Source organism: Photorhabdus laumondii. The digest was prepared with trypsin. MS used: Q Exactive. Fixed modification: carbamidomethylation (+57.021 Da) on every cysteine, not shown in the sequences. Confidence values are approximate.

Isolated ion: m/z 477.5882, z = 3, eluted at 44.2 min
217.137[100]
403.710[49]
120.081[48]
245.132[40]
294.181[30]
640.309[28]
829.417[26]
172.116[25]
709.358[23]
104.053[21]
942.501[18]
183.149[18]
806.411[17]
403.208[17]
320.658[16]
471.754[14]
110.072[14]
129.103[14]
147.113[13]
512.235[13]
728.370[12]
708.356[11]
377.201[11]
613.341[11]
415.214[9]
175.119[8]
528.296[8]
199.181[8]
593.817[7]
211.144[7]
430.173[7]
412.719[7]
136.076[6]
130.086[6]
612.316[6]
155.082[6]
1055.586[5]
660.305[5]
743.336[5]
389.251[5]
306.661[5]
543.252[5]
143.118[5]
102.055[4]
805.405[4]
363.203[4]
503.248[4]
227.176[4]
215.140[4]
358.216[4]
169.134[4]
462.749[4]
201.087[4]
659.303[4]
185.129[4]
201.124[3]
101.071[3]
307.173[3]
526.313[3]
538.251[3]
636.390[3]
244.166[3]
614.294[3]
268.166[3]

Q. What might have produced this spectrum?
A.
1) MIMLLTDSHTIR (0.99)

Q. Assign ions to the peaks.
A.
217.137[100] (a2)
403.710[49] (unassigned)
120.081[48] (unassigned)
245.132[40] (b2)
294.181[30] (unassigned)
640.309[28] (unassigned)
829.417[26] (y7)
172.116[25] (unassigned)
709.358[23] (unassigned)
104.053[21] (Imm-M)
942.501[18] (y8)
183.149[18] (unassigned)
806.411[17] (unassigned)
403.208[17] (unassigned)
320.658[16] (unassigned)
471.754[14] (y8^2)
110.072[14] (Imm-H)
129.103[14] (unassigned)
147.113[13] (unassigned)
512.235[13] (unassigned)
728.370[12] (y6)
708.356[11] (unassigned)
377.201[11] (unassigned)
613.341[11] (y5)
415.214[9] (y7^2)
175.119[8] (y1)
528.296[8] (y9^2)
199.181[8] (unassigned)
593.817[7] (y10^2)
211.144[7] (unassigned)
430.173[7] (unassigned)
412.719[7] (unassigned)
136.076[6] (unassigned)
130.086[6] (unassigned)
612.316[6] (unassigned)
155.082[6] (unassigned)
1055.586[5] (y9)
660.305[5] (unassigned)
743.336[5] (unassigned)
389.251[5] (y3)
306.661[5] (unassigned)
543.252[5] (unassigned)
143.118[5] (unassigned)
102.055[4] (unassigned)
805.405[4] (unassigned)
363.203[4] (unassigned)
503.248[4] (unassigned)
227.176[4] (unassigned)
215.140[4] (unassigned)
358.216[4] (int. IML)
169.134[4] (unassigned)
462.749[4] (y8-18^2)
201.087[4] (unassigned)
659.303[4] (unassigned)
185.129[4] (unassigned)
201.124[3] (unassigned)
101.071[3] (unassigned)
307.173[3] (y5^2)
526.313[3] (y4)
538.251[3] (unassigned)
636.390[3] (unassigned)
244.166[3] (unassigned)
614.294[3] (unassigned)
268.166[3] (unassigned)

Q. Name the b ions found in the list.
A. b2.

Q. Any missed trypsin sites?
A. Missed sites: 0.

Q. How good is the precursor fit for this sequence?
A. theoretical_mz=477.5880; error=+0.4 ppm.

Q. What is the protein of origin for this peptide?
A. Lysine--tRNA ligase (lysS, Q7N1C8), residues 481 to 492.